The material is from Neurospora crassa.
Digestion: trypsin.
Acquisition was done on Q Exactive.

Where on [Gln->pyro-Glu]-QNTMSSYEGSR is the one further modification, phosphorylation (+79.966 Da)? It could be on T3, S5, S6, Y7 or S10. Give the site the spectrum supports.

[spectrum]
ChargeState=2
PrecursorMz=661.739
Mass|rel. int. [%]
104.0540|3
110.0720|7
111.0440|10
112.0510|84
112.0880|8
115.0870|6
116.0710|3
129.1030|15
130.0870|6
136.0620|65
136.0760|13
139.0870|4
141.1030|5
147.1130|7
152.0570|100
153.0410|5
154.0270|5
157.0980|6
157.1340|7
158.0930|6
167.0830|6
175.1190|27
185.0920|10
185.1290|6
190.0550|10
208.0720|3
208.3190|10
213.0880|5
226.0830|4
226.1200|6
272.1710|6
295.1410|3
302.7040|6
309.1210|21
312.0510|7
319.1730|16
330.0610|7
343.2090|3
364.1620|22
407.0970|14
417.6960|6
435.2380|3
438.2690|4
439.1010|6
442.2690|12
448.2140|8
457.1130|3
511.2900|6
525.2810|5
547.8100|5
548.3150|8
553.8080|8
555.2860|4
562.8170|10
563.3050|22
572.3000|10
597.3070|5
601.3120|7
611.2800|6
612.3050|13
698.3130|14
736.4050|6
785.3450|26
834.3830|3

b3 at 407.0970 and y7 at 785.3450: consistent with T3, not with S5. The ions b3 at 407.0970, y6 at 698.3130 and y7 at 785.3450 fit T3 and not S6. b3 at 407.0970, y6 at 698.3130 and y7 at 785.3450 will fit T3 but will not fit Y7. Site = T3; peptide = [Gln->pyro-Glu]-QNT[Phospho]MSSYEGSR.

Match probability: 99%
Marked peaks: [(104.0540, "immonium M"), (112.0880, "immonium R-NH3"), (136.0760, "immonium Y"), (158.0930, "y1-NH3"), (175.1190, "y1"), (208.0720, "b2-H2O"), (226.0830, "b2"), (309.1210, "b3-H3PO4"), (319.1730, "y3"), (407.0970, "b3"), (448.2140, "y4"), (611.2800, "y5"), (698.3130, "y6"), (785.3450, "y7")]